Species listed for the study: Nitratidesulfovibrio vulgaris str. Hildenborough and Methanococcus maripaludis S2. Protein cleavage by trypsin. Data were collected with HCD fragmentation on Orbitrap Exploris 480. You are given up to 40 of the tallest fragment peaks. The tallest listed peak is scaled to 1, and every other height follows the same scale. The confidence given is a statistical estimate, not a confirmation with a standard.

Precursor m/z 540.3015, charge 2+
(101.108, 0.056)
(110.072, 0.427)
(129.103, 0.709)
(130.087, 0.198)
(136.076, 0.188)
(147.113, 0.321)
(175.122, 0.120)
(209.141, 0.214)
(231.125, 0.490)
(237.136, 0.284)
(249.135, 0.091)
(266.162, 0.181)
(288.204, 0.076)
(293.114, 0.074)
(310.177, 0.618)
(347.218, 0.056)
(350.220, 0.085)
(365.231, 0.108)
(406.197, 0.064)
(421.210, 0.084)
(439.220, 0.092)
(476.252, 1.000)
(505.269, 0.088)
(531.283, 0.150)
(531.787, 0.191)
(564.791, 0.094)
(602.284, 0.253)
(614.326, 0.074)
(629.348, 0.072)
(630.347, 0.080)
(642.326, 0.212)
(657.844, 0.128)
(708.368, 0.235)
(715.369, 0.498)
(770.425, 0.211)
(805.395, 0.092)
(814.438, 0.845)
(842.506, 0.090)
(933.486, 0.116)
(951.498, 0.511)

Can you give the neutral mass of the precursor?
First m/z − 1.00728, then × 2: 1078.588 Da.

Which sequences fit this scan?
1. KHVIYEYK | high

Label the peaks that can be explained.
101.108 is a1; 110.072 is immonium H; 129.103 is y1-H2O; 130.087 is y1-NH3; 136.076 is immonium Y; 147.113 is y1; 209.141 is HV-CO internal; 237.136 is HV internal; 249.135 is b2-NH3; 266.162 is b2; 293.114 is YE internal; 310.177 is y2; 347.218 is b3-H2O; 350.220 is HVI internal; 365.231 is b3; 406.197 is IYE internal; 421.210 is y3-H2O; 439.220 is y3; 476.252 is y7²⁺; 505.269 is VIYE internal; 531.787 is parent-NH3²⁺; 602.284 is y4; 715.369 is y5; 770.425 is b6; 814.438 is y6; 933.486 is b7; 951.498 is y7

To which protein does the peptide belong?
Uncharacterized protein (DVU_1434, Q72C50, Nitratidesulfovibrio vulgaris), residues 64 to 71.